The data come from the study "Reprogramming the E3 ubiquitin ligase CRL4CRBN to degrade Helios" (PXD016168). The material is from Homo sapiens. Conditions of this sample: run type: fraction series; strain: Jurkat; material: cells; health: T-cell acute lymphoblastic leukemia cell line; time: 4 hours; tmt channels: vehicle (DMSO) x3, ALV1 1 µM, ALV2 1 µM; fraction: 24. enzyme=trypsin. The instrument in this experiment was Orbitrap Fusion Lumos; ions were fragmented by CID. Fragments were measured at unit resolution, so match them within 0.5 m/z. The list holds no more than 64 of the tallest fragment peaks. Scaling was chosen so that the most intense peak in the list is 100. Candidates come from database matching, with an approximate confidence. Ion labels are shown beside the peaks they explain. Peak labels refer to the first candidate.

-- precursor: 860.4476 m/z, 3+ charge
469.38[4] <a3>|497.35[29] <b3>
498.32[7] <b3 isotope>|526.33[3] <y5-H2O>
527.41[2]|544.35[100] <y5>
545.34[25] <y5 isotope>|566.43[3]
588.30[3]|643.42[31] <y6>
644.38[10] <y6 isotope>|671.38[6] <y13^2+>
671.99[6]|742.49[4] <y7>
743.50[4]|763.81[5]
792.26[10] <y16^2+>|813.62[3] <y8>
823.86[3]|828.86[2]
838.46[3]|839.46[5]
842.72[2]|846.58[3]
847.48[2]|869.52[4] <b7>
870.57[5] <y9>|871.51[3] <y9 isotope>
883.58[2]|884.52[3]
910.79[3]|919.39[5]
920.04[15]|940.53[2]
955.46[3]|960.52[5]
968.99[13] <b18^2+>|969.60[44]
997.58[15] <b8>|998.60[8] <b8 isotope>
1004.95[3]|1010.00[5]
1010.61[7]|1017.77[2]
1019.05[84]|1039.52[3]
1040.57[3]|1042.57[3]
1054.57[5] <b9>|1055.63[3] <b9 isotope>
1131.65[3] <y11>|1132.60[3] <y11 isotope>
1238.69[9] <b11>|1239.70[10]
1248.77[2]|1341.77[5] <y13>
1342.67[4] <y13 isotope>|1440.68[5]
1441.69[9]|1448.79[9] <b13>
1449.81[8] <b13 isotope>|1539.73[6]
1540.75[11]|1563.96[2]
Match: (+229.16)-GPIPSGMQGPSPINM(+15.99)GAVVPQGSR
Est. probability: 0.99
Mods: a TMT 6/10/11-plex tag on the N-terminus and oxidation on M15
Chemical formula: C107[13C]4H184N31[15N]O34S2
Monoisotopic mass: 2578.3199 Da
Intensity explained: 54%
Bonds covered: 11 of 23
Protein: Cleavage stimulation factor subunit 2 (CSTF2, P33240)
Residues: 476-499
Measured neutral mass: 2578.321 Da
Residues whose order the peaks leave open: G1-I3, P4-M7, P10-S11, P12-I13, N14-M15, P20-R24